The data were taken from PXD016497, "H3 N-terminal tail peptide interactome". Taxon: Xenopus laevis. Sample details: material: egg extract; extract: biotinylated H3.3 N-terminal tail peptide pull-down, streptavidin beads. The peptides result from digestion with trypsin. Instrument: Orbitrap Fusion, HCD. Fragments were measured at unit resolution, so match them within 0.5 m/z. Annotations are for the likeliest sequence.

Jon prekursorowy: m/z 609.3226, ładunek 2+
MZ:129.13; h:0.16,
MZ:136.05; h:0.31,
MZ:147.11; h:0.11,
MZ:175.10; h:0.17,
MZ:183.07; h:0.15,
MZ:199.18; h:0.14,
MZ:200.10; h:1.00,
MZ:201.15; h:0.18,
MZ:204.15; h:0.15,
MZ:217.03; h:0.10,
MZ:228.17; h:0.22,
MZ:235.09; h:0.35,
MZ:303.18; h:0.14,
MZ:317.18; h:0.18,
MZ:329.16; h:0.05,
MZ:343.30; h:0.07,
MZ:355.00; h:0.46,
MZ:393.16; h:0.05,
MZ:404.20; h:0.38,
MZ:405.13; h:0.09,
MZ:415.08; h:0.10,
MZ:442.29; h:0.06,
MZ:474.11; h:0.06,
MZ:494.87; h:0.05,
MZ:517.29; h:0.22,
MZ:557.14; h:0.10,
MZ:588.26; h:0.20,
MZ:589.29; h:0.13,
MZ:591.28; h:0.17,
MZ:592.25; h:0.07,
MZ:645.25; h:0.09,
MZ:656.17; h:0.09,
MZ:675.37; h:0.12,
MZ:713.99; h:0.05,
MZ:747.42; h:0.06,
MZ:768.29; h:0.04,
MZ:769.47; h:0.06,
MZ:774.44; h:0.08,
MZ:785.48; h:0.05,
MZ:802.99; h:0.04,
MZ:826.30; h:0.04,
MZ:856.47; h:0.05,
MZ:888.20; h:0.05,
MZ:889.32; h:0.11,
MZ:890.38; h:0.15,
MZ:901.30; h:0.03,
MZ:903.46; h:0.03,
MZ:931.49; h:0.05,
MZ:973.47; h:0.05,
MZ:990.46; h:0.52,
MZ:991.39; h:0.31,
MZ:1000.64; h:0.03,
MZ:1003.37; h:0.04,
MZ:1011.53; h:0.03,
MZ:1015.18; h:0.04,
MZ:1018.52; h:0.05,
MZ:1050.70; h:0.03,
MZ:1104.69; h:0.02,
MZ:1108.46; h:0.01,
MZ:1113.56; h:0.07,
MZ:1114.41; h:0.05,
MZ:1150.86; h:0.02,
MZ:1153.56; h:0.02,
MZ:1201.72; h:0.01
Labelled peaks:
- 147.11: y1 +K
- 204.15: y2 +G
- 317.18: y3 +L
- 517.29: y5 +TV
- 645.25: y6 +Q
- 774.44: y7 +E
- 889.32: y8 +D
- 990.46: y9 +T
- 228.17: b2 +NI
- 329.16: b3 +T
- 901.30: b8
- 129.13: y1-H2O
- 973.47: y9-NH3
- 200.10: a2
- 991.39: y9+i
What it could be:
  NITDEQTVLGK [near certain]
Modifications: none
Formula: C51H88N14O20
Calculated mass: 1216.6299 Da
Explained intensity: 41%
Cleavages seen: 8 of 10
Neutral mass: 1216.631 Da